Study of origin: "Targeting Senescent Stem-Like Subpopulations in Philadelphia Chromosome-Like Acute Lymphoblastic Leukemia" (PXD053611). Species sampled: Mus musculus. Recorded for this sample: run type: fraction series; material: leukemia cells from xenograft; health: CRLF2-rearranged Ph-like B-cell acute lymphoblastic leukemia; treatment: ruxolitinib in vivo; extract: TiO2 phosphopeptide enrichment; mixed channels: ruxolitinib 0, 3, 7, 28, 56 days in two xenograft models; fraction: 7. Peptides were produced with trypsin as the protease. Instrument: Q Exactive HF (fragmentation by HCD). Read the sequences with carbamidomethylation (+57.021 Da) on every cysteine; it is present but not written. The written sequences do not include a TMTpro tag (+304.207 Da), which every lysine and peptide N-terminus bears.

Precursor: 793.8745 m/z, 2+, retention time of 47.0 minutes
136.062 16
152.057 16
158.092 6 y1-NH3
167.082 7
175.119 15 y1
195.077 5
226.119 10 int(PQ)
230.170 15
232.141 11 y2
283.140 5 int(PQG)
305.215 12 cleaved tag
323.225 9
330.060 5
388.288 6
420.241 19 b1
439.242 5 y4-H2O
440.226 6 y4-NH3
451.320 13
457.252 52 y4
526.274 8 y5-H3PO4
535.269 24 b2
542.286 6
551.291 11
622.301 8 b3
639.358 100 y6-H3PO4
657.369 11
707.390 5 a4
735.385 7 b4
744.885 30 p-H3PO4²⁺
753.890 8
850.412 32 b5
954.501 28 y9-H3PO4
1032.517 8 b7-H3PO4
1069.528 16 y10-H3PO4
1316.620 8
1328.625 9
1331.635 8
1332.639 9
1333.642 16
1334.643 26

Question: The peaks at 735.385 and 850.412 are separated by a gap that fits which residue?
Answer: Spacing 115.027 -> aspartate (D), residue mass 115.027.

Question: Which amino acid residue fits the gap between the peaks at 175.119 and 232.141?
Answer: The step is 57.022; glycine (G) has residue mass 57.021 and matches it.

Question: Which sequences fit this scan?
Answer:
1. DDSLDLS(+79.97)PQGR, very high, 99%

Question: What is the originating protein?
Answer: E3 ubiquitin-protein ligase TRIP12 (Trip12, G5E870), residues 1018 to 1028.